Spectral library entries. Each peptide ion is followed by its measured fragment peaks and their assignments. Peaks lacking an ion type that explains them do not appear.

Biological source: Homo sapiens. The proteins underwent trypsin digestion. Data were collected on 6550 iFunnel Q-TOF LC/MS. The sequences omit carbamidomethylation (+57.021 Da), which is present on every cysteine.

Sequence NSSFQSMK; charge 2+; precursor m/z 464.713
174.087 = 55 (a(2)), 184.069 = 6 (b(2)-18), 202.082 = 100 (b(2)), 365.184 = 7 (y(3)), 407.689 = 14 (y(7)^2), 436.183 = 6 (b(4)), 455.707 = 54 (p-18^2), 456.202 = 63 (p-17^2)
493.239 = 28 (y(4)), 640.313 = 35 (y(5)), 727.342 = 42 (y(6))
Estimated confidence: firm